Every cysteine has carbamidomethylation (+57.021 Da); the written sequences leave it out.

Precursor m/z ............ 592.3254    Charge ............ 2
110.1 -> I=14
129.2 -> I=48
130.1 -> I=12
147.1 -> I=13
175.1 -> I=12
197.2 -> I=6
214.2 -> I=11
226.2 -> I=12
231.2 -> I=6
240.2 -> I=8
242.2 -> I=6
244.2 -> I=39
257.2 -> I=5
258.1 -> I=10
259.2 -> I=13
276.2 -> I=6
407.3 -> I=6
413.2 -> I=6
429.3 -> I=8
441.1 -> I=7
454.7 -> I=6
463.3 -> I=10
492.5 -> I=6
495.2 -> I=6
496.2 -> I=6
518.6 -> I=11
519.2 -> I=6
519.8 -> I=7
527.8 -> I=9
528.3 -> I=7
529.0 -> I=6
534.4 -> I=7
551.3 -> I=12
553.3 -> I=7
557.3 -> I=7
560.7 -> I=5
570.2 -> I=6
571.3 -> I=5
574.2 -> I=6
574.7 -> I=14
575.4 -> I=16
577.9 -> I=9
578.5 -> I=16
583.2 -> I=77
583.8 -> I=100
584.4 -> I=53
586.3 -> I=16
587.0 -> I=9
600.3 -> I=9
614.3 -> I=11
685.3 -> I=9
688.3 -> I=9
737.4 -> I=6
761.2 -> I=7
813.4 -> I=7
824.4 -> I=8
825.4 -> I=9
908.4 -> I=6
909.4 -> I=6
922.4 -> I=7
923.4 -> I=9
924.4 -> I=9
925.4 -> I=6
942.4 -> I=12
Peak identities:
147.1: y1
244.2: y2
429.3: y4
557.3: y5
685.3: y6
813.4: y7
942.4: y8
528.3: y9^2
242.2: b2
129.2: y1-18
226.2: y2-18
737.4: b6-18
922.4: b8-18
923.4: b8-17
214.2: a2
583.8: precursor-18^2
Candidates:
  QLEKQQGQPK [0.99]
Mods: none; Chemical formula: C50H86N16O17; Matched intensity: 37%; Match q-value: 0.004; Source protein: Involucrin (IVL, P07476); Location: 375-384

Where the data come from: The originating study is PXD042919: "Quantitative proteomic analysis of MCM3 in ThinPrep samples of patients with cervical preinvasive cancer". The specimen is from Homo sapiens. Experimental condition: material: cervical cytology cells (ThinPrep liquid-based sample); method: Orbitrap Fusion Lumos, DDA. Proteolysis was carried out with trypsin. Fragment m/z values are accurate only to about 0.5.